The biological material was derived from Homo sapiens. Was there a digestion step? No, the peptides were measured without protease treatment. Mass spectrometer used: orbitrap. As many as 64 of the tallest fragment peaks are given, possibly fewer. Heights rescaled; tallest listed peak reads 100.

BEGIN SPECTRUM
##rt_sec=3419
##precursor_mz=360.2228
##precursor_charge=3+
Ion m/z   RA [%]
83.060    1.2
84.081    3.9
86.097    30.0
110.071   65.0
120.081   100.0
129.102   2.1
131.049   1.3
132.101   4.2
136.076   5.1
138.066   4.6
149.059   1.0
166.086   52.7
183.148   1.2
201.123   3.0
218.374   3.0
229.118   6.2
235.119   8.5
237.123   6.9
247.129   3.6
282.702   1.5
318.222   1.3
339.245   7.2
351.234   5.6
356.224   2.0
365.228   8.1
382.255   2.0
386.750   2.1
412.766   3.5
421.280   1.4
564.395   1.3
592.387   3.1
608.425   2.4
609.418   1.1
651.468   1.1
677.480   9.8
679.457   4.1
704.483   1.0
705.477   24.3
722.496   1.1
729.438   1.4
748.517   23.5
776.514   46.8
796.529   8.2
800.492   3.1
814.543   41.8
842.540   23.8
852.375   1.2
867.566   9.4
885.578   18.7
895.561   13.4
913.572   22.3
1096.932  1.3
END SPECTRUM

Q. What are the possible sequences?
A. HPKRPLLAF
Assignment confidence: fairly high, 95%

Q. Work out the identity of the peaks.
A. 84.081 = immonium K-NH3, 86.097 = immonium L/I, 110.071 = immonium H, 120.081 = immonium F, 166.086 = y1, 235.119 = b2, 237.123 = y2, 356.224 = b6-H2O 2+, 365.228 = b6 2+, 382.255 = internal-PKR, 412.766 = b7-H2O 2+, 705.477 = internal-PKRPLL, 814.543 = a7, 842.540 = b7, 885.578 = a8, 895.561 = b8-H2O, 913.572 = b8

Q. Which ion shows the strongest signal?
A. At m/z 120.081: immonium F, corresponding to the immonium ion of phenylalanine.

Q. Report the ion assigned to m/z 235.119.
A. It is b2 at m/z 235.119: the first 2 residues (HP), charge 1+.

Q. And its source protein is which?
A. THO complex subunit 3 (THOC3, Q96J01), residues 316 to 324.